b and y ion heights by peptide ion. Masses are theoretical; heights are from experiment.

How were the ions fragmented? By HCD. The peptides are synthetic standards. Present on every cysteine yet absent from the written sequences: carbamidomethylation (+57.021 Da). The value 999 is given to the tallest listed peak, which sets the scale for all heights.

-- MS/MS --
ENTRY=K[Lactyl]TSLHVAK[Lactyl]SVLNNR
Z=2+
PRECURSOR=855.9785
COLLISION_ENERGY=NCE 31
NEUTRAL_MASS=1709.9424
# Product m/z	Relative	ion
175.119	997	y1
289.162	155	y2
302.171	262	b2
389.203	359	b3
403.205	146	y3
502.287	60	b4
516.289	262	y4
598.338	66	b10^2+
605.339	299	y10^2+
615.357	138	y5
639.346	559	b5
661.881	45	y11^2+
702.389	360	y6
705.397	124	y12^2+
738.414	306	b6
755.920	110	y13^2+
809.452	229	b7
902.505	414	y7
973.543	999	y8
1009.568	32	b8
1072.611	664	y9
1096.600	43	b9
1209.670	239	y10
1409.786	142	y12
1422.795	76	b12

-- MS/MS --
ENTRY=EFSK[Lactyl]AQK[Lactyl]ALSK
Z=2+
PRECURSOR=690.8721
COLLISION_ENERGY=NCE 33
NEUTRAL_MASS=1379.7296
# Product m/z	Relative	ion
147.113	229	y1
234.145	379	y2
277.118	93	b2
347.229	198	y3
382.185	34	b6^2+
418.266	303	y4
509.301	99	y8^2+
552.817	59	y9^2+
618.382	349	y5
626.351	79	y10^2+
746.441	322	y6
817.478	999	y7
963.478	27	b7
1017.594	203	y8
1034.515	44	b8
1104.626	391	y9

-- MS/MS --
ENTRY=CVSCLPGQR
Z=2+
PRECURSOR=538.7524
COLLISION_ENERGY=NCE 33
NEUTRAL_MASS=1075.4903
# Product m/z	Relative	ion
175.119	50	y1
229.130	4	y4^2+
260.106	155	b2
303.178	6	y2
347.138	62	b3
360.199	26	y3
365.687	3	y6^2+
457.252	448	y4
507.169	13	b4
570.336	108	y5
730.366	157	y6
817.398	999	y7
916.467	54	y8

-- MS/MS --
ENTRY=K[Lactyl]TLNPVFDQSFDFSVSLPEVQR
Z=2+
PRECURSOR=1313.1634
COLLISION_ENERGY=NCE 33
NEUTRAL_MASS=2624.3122
# Product m/z	Relative	ion
175.119	204	y1
302.171	265	b2
303.178	117	y2
402.246	156	y3
415.255	190	b3
529.298	184	b4
626.351	57	b5
628.341	999	y5
725.419	44	b6
741.425	209	y6
828.457	416	y7
872.488	29	b7
927.526	107	y8
1014.558	242	y9
1161.626	286	y10
1276.653	147	y11
1423.722	139	y12
1510.754	212	y13
1638.812	126	y14
1753.839	169	y15
1900.908	153	y16

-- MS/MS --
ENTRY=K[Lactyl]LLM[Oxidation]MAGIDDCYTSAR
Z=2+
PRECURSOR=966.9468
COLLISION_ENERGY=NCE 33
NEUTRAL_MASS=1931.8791
# Product m/z	Relative	ion
175.119	276	y1
246.156	86	y2
314.207	721	b2
333.188	171	y3
427.292	999	b3
434.236	237	y4
574.327	276	b4
597.299	129	y5
705.367	55	b5
1157.489	321	y10

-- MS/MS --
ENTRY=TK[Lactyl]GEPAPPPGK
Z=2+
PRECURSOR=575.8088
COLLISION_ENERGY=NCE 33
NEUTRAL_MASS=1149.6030
# Product m/z	Relative	ion
147.113	50	y1
204.134	29	y2
301.187	170	y3
302.171	301	b2
328.666	6	b6^2+
332.195	6	y7^2+
359.193	152	b3
377.193	9	b7^2+
398.240	297	y4
488.235	125	b4
495.293	999	y5
525.285	23	y10^2+
566.330	30	y6
585.288	16	b5
656.325	99	b6
663.382	329	y7
753.378	22	b7
792.425	36	y8
849.446	426	y9
1049.563	11	y10